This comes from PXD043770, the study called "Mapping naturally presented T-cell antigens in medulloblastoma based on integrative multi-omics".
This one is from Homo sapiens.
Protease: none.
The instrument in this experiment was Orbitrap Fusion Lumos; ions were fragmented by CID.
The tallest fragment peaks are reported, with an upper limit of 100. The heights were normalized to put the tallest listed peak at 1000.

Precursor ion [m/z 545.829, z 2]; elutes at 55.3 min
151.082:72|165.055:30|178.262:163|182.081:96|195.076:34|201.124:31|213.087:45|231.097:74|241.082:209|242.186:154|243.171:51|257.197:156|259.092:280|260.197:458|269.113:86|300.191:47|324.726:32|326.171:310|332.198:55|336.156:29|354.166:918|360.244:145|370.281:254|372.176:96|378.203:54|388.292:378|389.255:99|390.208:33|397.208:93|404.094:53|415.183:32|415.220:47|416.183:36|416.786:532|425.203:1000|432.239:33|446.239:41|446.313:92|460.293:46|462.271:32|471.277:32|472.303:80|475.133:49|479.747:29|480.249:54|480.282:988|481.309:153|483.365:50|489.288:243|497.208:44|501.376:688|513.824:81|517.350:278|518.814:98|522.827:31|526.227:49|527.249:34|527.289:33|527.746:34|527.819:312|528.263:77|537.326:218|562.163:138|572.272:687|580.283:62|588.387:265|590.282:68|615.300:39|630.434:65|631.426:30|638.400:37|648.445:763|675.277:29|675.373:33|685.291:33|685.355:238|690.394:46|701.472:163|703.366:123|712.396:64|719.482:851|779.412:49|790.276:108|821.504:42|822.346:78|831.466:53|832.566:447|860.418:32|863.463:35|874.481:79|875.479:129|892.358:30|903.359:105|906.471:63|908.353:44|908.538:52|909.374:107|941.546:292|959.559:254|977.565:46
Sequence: EEIAFLKKL [0.99]
Matched intensity: 69%
Cleavages seen: 8 of 8
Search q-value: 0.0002
Protein: Vimentin (VIM, P08670)
Taxon: Homo sapiens
Observed mass: 1089.643 Da
Matched peaks: 231.097 a2+, 241.082 b2-H2O+, 242.186 y2-H2O+, 243.171 y2-NH3+, 257.197 internal KK, 259.092 b2+, 260.197 y2+, 324.726 y5++, 332.198 internal IAF, 354.166 b3-H2O+, 360.244 y6++, 370.281 y3-H2O+, 372.176 b3+, 388.292 y3+, 389.255 internal FLK, 416.786 y7++, 425.203 b4-H2O+, 460.293 internal AFLK, 471.277 b8-H2O++, 472.303 y8-H2O++, 480.282 b8++, 481.309 y8++, 483.365 y4-H2O+, 501.376 y4+, 517.350 internal FLKK, 572.272 b5-H2O+, 590.282 b5+, 648.445 y5+, 675.373 a6+, 685.355 b6-H2O+, 703.366 b6+, 719.482 y6+, 831.466 b7+, 832.566 y7+, 941.546 b8-H2O+, 959.559 b8+